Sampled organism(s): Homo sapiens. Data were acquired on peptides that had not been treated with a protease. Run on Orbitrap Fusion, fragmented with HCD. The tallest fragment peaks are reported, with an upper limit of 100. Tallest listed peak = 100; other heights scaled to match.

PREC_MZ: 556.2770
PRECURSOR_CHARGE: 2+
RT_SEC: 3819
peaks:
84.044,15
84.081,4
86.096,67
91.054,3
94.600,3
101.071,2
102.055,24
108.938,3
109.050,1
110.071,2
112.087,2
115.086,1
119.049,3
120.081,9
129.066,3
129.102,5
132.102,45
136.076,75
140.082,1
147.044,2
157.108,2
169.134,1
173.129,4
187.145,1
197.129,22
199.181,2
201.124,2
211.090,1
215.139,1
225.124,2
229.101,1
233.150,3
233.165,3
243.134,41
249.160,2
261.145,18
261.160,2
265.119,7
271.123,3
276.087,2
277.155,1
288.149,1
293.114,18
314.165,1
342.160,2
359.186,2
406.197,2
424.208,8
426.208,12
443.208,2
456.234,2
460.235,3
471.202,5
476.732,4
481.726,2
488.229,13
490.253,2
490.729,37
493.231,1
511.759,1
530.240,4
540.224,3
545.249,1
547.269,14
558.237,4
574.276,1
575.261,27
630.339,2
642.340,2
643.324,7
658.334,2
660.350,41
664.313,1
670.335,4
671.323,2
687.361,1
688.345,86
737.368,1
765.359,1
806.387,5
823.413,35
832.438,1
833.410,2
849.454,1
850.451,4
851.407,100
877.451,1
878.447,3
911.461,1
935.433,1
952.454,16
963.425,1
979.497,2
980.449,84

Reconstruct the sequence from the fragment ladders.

The neutral mass is 1110.539 Da for the 2+ precursor at m/z 556.2770.

The y ladder begins at 19.018 (water plus a proton) and is read from the C-terminus:
y1 132.102: +113.084 = L/I
y2 261.145: +129.043 = E
y3 424.208: +163.063 = Y
From the last y ion to the intact peptide (MH+): 687.34 = an unread stretch

b series (read from the N-terminus; start 1.007, a proton):
b2 288.149: +287.142 = tentatively M + R, or T + W, order unknown
b3 359.186: +71.037 = A
b4 488.229: +129.043 = E
b5 575.261: +87.032 = S
b6 688.345: +113.084 = L/I
b7 851.407: +163.062 = Y
b8 980.449: +129.042 = E
Subtracting water and the last b ion from MH+: 113.09 = L/I

These singly charged ions give only part of the sequence: [287.142]AESLYEL. Read L as L or I.

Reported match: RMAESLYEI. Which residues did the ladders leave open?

287.142 = RM (calculated 287.142)
The peptide's calculated mass is 1110.538 Da.

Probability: 99%
Fragment annotation:
84.04,immonium E-H2O
86.10,immonium L/I
102.06,immonium E
112.09,immonium R-NH3
132.10,y1
136.08,immonium Y
173.13,internal SL-CO
201.12,internal SL
243.13,y2-H2O
249.16,internal LY-CO
261.15,y2
265.12,internal YE-CO
271.12,b2-NH3
277.16,internal LY
288.15,b2
293.11,internal YE
342.16,b3-NH3
359.19,b3
406.20,y3-H2O
424.21,y3
426.21,b7^2
460.24,a4
471.20,b4-NH3
481.73,b8-H2O^2
488.23,b4
490.73,b8^2
493.23,internal ESLY
547.27,p-H2O^2
558.24,b5-NH3
575.26,b5
660.35,a6
670.34,b6-H2O
671.32,b6-NH3
688.35,b6
806.39,y7-H2O
823.41,a7
851.41,b7
952.45,a8
963.43,b8-NH3
980.45,b8